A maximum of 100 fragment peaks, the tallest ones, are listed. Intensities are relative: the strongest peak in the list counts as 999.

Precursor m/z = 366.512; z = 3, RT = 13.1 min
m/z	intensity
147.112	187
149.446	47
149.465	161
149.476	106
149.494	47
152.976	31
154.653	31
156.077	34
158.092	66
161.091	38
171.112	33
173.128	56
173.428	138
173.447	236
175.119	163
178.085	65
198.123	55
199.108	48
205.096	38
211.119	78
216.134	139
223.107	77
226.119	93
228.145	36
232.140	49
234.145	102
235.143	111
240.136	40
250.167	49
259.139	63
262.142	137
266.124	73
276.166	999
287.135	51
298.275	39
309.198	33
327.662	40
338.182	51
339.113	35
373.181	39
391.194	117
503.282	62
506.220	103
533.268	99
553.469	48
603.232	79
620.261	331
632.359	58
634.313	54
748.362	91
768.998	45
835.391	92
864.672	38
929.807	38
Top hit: VYSKNDDTR
Match confidence: 0.99
Other contenders: none found
Elemental formula: C45H72N14O18; Calculated monoisotopic mass: 1096.5149 Da; Explained intensity: 47%; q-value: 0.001; From protein: Uncharacterized protein (CD630_11240, Q18AY6); Precursor neutral mass: 1096.514 Da
Annotated peaks: 158.092: y1-NH3, 175.119: y1, 198.123: internal SK-H2O, 216.134: internal SK, 235.143: a2, 259.139: y2-NH3, 276.166: y2, 373.181: y3-H2O, 391.194: y3, 506.220: y4, 603.232: y5-NH3, 620.261: y5, 748.362: y6, 835.391: y7

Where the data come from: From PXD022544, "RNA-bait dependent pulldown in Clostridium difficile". The sample is from Clostridioides difficile 630. RNA-binding proteins of Clostridium difficile strain 630 were captured from cell lysate with biotinylated bait RNAs on streptavidin beads and identified by mass spectrometry. Bait RNAs coupled to adaptor-biotin streptavidin Dynabeads M-270; lysate applied, washed, eluted with LDS sample buffer; LC-MS/MS on Orbitrap Fusion. Experimental condition: strain: 630; material: cell lysate; extract: RNA-bait pull-down eluate (streptavidin beads). Digested with trypsin. Precursors were fragmented using HCD; instrument: Orbitrap Fusion.